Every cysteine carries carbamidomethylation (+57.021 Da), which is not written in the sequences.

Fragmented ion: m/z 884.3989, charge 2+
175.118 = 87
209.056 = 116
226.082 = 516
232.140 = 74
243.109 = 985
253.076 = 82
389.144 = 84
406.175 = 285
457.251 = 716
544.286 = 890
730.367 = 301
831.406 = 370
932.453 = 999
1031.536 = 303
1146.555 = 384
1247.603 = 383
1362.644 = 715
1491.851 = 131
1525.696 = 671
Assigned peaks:
m/z 175.12: y1 +R
m/z 232.14: y2 +G
m/z 457.25: y4 +PQ
m/z 544.29: y5 +S
m/z 730.37: y6 +W
m/z 831.41: y7 +T
m/z 932.45: y8 +T
m/z 1031.54: y9 +V
m/z 1146.56: y10 +D
m/z 1247.60: y11 +T
m/z 1362.64: y12 +D
m/z 1525.70: y13 +Y
m/z 243.11: b2 +NQ
m/z 406.18: b3 +Y
m/z 226.08: b2-NH3
m/z 389.14: b3-NH3
Match: NQYDTDVTTWSPQGR
P(correct): 0.99
Modifications: none; Formula: C75H110N22O28; Monoisotopic mass: 1766.7860 Da; Explained intensity: 96%; Cleavages seen: 12 of 14; Neutral mass: 1766.783 Da

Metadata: Digested with trypsin. Mass spectrometer: Q Exactive.